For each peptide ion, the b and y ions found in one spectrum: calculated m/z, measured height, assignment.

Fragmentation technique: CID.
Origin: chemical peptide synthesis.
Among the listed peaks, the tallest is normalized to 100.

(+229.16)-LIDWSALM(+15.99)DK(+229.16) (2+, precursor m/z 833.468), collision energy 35
BEGIN PEAKS
343.2543,13.3 [b1]
376.2757,46.7 [y1]
456.3383,13.3 [b2]
571.3653,100.0 [b3]
751.4221,6.7 [y4]
757.4446,13.3 [b4]
909.4913,6.7 [y6]
915.5137,6.7 [b6]
1028.5978,13.3 [b7]
1095.5706,53.3 [y7]
1210.5975,13.3 [y8]
1290.6602,33.3 [b9]
1323.6816,6.7 [y9]
END PEAKS

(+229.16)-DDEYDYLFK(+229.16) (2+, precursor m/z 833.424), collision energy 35
BEGIN PEAKS
345.1971,11.0 [b1]
376.2757,32.0 [y1]
457.7629,3.0 [y5++]
460.2241,38.0 [b2]
523.3442,29.0 [y2]
589.2667,21.0 [b3]
603.8159,1.0 [y7++]
636.4282,16.0 [y3]
752.3300,24.0 [b4]
799.4915,94.0 [y4]
867.3569,100.0 [b5]
914.5185,13.0 [y5]
1030.4203,20.0 [b6]
1077.5818,20.0 [y6]
1143.5044,28.0 [b7]
1206.6244,32.0 [y7]
1290.5728,18.0 [b8]
1321.6514,12.0 [y8]
END PEAKS

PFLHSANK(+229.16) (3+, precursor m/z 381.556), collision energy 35
BEGIN PEAKS
245.1284,17.0 [b2]
245.6630,6.0 [y2++]
248.1394,27.0 [b4++]
281.1815,6.0 [y3++]
291.6554,47.0 [b5++]
324.6975,14.0 [y4++]
327.1739,48.0 [b6++]
358.2125,6.0 [b3]
384.1954,4.0 [b7++]
393.2270,21.0 [y5++]
449.7690,75.0 [y6++]
490.3187,100.0 [y2]
495.2714,25.0 [b4]
523.3032,72.0 [y7++]
561.3558,15.0 [y3]
582.3035,3.0 [b5]
648.3878,13.0 [y4]
653.3406,3.0 [b6]
END PEAKS

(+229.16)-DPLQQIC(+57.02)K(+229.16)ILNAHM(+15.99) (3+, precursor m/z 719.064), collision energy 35
BEGIN PEAKS
303.1122,7.3 [y2]
345.1971,14.6 [b1]
442.2499,2.4 [b2]
488.1922,4.9 [y4]
555.3340,7.3 [b3]
601.2762,4.9 [y5]
616.3281,2.4 [y8++]
683.3926,7.3 [b4]
721.4155,9.8 [b8++]
777.9575,26.8 [b9++]
811.4511,9.8 [b5]
834.4996,48.8 [b10++]
891.5211,68.3 [b11++]
905.9971,9.8 [y13++]
924.5352,4.9 [b6]
927.0396,100.0 [b12++]
995.5690,9.8 [b13++]
END PEAKS

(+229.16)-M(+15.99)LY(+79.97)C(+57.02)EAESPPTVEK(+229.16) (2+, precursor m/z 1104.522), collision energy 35
BEGIN PEAKS
376.2757,15.0 [y1]
377.2056,4.0 [b1]
490.2897,2.0 [b2]
505.3183,10.0 [y2]
558.3109,2.0 [y8++]
604.3867,6.0 [y3]
658.3508,1.0 [y10++]
705.4344,3.0 [y4]
733.3193,4.0 [b3]
802.4872,14.0 [y5]
859.8809,1.0 [y12++]
893.3500,3.0 [b4]
899.5400,100.0 [y6]
986.5720,40.0 [y7]
1022.3926,13.0 [b5]
1093.4297,3.0 [b6]
1115.6146,7.0 [y8]
1186.6517,12.0 [y9]
1222.4723,25.0 [b7]
1309.5043,15.0 [b8]
1315.6943,2.0 [y10]
1406.5571,2.0 [b9]
1475.7250,6.0 [y11]
1703.7260,1.0 [b12]
1718.7546,2.0 [y12]
1831.8386,4.0 [y13]
1832.7686,7.0 [b13]
END PEAKS

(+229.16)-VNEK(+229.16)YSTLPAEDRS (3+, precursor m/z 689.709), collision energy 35
BEGIN PEAKS
262.1510,21.9 [y2]
329.2386,7.3 [b1]
337.6588,1.2 [y6++]
377.1779,30.5 [y3]
443.2816,3.7 [b2]
444.7247,1.2 [y8++]
465.2946,14.6 [b4++]
506.2205,3.7 [y4]
546.8263,17.1 [b5++]
572.3242,9.8 [b3]
577.2576,3.7 [y5]
590.3423,28.1 [b6++]
640.8661,63.4 [b7++]
674.3104,51.2 [y6]
697.4082,52.4 [b8++]
745.9346,4.9 [b9++]
748.4013,28.1 [y11++]
781.4531,26.8 [b10++]
787.3945,8.5 [y7]
812.9226,6.1 [y12++]
845.9744,89.0 [b11++]
869.9441,30.5 [y13++]
888.4421,9.8 [y8]
903.4879,100.0 [b12++]
929.5820,1.2 [b4]
975.4742,7.3 [y9]
1138.5375,4.9 [y10]
1280.7251,1.2 [b7]
1393.8091,3.7 [b8]
END PEAKS

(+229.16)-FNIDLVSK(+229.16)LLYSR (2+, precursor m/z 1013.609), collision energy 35
BEGIN PEAKS
377.2386,9.0 [b1]
425.2143,6.0 [y3]
491.2816,20.0 [b2]
538.2984,5.0 [y4]
548.3398,1.0 [y7++]
597.8740,2.0 [y8++]
604.3656,12.0 [b3]
651.3824,6.0 [y5]
654.4161,36.0 [y9++]
688.4211,10.0 [b8++]
711.9295,3.0 [y10++]
719.3926,100.0 [b4]
744.9631,17.0 [b9++]
768.4716,3.0 [y11++]
801.5052,25.0 [b10++]
825.4930,9.0 [y12++]
832.4766,20.0 [b5]
883.0369,22.0 [b11++]
926.5529,25.0 [b12++]
931.5450,19.0 [b6]
1018.5771,2.0 [b7]
1095.6724,28.0 [y7]
1194.7407,16.0 [y8]
1307.8248,85.0 [y9]
1375.8350,5.0 [b8]
1422.8518,23.0 [y10]
1488.9191,7.0 [b9]
1535.9358,8.0 [y11]
1602.0031,7.0 [b10]
1649.9788,13.0 [y12]
1765.0664,4.0 [b11]
1852.0984,7.0 [b12]
END PEAKS